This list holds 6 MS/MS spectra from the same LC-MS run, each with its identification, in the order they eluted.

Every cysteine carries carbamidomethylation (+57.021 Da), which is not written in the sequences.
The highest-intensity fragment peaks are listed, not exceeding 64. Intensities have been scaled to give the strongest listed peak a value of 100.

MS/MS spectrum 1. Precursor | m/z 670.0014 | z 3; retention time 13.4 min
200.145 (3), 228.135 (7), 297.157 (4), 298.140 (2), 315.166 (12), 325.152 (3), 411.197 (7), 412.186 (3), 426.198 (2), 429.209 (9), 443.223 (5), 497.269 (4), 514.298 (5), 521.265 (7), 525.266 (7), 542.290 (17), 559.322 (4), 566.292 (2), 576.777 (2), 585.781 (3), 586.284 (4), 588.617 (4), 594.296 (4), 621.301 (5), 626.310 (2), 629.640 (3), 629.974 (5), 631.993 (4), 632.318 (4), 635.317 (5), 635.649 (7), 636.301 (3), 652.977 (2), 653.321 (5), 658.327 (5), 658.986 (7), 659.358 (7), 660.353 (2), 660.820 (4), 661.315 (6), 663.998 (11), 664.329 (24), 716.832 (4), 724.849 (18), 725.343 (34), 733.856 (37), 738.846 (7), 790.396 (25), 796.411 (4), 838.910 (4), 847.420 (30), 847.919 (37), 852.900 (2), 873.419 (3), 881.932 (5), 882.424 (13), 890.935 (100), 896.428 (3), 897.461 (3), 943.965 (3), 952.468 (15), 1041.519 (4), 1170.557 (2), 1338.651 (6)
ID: NLSNLQPAEGSTHNQNKR
How sure: 0.99
Marked peaks:
228.135  b2
297.157  b3-H2O
298.140  b3-NH3
315.166  b3
411.197  b4-H2O
412.186  b4-NH3
426.198  int QPAE
429.209  b4
443.223  int SNLQ
514.298  a5
521.265  y9^2
525.266  b5-NH3
542.290  b5
576.777  y10-H2O^2
585.781  y10^2
586.284  y10^2+i
594.296  y16^3
621.301  y11^2
653.321  b6-NH3
659.358  y5
660.820  y12-H2O^2
661.315  y12-NH3^2
663.998  precursor-H2O^3
664.329  precursor-NH3^3
724.849  y13-H2O^2
725.343  y13-NH3^2
733.856  y13^2
790.396  y14^2
796.411  y6
838.910  y15-NH3^2
847.420  y15^2
847.919  y15^2+i
881.932  y16-H2O^2
882.424  y16-NH3^2
890.935  y16^2
897.461  y7
1041.519  y9
1170.557  y10
1338.651  y12

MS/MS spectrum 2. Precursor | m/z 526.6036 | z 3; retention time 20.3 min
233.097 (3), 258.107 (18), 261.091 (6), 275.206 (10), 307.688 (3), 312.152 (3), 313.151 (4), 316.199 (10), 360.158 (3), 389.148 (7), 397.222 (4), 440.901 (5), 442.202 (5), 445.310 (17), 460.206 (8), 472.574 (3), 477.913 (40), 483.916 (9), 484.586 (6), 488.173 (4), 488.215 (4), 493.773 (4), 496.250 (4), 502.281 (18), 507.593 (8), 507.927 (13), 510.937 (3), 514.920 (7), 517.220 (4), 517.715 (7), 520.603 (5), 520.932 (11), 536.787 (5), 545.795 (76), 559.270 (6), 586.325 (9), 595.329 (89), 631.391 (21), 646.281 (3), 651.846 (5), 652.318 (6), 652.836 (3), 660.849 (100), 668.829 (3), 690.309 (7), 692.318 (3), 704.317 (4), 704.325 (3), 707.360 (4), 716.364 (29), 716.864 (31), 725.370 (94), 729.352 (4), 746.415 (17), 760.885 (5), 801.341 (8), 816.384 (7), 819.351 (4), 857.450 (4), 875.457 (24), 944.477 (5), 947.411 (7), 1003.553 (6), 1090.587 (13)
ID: GAEMVSKEDWGLKK
How sure: 0.99
Marked peaks:
258.107  b3
261.091  int EM
275.206  y2
307.688  y5-NH3^2
316.199  y5^2
360.158  int EMV
389.148  b4
440.901  y11^3
445.310  y4
483.916  y12^3
488.173  int EDWG
488.215  b5
502.281  y8^2
507.593  y13^3
507.927  y13^3+i
520.603  precursor-H2O^3
520.932  precursor-NH3^3
536.787  y9-H2O^2
545.795  y9^2
586.325  y10-H2O^2
595.329  y10^2
631.391  y5
651.846  y11-H2O^2
660.849  y11^2
716.364  y12-H2O^2
716.864  y12-NH3^2
725.370  y12^2
746.415  y6
760.885  y13^2
857.450  y7-H2O
875.457  y7
947.411  b9
1003.553  y8
1090.587  y9

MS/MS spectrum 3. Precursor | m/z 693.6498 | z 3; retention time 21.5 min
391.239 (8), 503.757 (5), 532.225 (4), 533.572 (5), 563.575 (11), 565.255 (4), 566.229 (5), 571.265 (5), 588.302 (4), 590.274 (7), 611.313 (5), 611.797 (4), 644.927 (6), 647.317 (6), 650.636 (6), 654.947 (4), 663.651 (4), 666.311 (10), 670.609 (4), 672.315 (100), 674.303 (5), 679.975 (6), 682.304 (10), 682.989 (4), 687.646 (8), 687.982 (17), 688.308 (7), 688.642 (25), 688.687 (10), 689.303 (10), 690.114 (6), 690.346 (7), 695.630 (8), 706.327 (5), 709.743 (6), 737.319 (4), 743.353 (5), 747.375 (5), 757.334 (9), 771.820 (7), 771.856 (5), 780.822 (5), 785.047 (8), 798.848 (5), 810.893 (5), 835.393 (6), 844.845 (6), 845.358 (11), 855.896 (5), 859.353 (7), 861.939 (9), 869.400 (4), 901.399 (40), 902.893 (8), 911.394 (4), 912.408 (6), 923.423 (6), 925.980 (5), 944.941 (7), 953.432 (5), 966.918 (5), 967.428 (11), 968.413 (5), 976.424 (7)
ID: ESNENRENRPEWM(+15.99)IMK
How sure: 0.85
Marked peaks:
391.239  y3
565.255  b9^2
650.636  y15^3
666.311  y10-H2O^2
672.315  precursor-CH4SO^3
687.646  precursor-H2O^3
687.982  precursor-NH3^3
835.393  y6-H2O
844.845  b13^2
859.353  b7
901.399  b14^2
923.423  y14-NH3^2
966.918  b15^2

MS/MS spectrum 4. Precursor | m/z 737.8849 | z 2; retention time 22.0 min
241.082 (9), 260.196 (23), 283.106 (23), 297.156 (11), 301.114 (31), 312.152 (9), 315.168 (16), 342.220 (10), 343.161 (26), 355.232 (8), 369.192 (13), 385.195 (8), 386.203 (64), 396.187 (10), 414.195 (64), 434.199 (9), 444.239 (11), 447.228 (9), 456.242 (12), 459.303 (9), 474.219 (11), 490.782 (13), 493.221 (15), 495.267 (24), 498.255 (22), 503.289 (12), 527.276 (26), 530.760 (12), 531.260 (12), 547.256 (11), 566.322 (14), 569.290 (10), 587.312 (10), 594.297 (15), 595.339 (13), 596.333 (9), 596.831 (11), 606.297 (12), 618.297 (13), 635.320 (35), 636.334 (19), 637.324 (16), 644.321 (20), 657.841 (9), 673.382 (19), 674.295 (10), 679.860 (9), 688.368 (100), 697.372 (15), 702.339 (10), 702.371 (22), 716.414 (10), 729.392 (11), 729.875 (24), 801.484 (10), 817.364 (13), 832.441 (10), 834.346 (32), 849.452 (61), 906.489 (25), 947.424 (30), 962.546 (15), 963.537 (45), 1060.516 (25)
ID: ASGEESLKGLNEIK
How sure: 0.90
Marked peaks:
260.196  y2
503.289  y4
673.382  y6
674.295  b7
702.371  y13^2
729.392  precursor-NH3^2
801.484  y7

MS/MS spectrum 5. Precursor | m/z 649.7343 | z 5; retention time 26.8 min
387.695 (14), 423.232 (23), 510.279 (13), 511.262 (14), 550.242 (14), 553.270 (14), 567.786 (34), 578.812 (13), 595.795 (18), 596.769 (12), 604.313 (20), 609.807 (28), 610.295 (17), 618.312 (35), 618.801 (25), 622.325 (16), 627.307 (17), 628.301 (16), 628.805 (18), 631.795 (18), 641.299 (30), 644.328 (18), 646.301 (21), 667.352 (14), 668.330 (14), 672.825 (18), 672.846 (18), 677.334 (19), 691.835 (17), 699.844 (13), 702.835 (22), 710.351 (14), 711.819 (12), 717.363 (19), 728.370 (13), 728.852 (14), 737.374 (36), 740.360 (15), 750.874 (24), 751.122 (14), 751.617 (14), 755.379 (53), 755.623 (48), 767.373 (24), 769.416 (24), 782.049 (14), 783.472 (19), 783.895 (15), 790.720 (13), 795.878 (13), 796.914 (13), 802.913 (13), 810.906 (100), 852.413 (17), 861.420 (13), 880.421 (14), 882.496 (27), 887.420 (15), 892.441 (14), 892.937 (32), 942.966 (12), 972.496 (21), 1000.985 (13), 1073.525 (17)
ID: ILPGHQEKPVFNTYFETSHHLTAEHLAK
How sure: 0.90
Marked peaks:
423.232  int HLTA
510.279  y9^2
578.812  y10^2
622.325  y11^2
672.846  y12^2
677.334  int PGHQEK
728.370  y13-H2O^2
728.852  y13-NH3^2
737.374  y13^2
769.416  y7
810.906  y14^2
882.496  y8
892.441  y15^2
942.966  y16^2
1073.525  y18^2

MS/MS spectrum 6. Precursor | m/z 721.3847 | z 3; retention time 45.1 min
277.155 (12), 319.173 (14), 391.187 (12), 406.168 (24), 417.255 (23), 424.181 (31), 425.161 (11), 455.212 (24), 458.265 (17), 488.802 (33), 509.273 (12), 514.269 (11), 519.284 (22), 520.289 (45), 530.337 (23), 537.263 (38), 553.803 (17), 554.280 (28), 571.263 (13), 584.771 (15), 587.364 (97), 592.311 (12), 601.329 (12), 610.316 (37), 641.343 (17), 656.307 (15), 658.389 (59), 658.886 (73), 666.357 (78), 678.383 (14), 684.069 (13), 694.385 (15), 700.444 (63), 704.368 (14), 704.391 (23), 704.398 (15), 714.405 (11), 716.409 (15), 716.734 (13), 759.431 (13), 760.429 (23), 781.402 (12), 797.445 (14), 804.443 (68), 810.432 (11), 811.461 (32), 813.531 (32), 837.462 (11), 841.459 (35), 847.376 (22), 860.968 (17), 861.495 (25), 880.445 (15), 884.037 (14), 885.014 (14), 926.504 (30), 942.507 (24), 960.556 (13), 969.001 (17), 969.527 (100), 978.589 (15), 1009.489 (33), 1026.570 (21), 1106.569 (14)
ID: EPTNLYEPIEYILGLGGKR
How sure: 0.99
Marked peaks:
417.255  y4
424.181  b4-H2O
425.161  b4-NH3
488.802  y9^2
519.284  int IEYI
530.337  y5
537.263  b5-H2O
587.364  y6
658.389  y12^2
658.886  y12^2+i
700.444  y7
714.405  y13-NH3^2
804.443  y14^2
813.531  y8
847.376  b7
860.968  y15^2

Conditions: Species: Flavobacterium sp. F52. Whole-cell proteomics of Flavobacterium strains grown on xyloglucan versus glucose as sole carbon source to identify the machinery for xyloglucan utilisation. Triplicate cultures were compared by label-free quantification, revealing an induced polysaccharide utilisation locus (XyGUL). Sample conditions: strain: DSM2064 (UW101); material: whole cells; medium: minimal A medium with glucose. The digestion used trypsin. Source instrument: Orbitrap Fusion.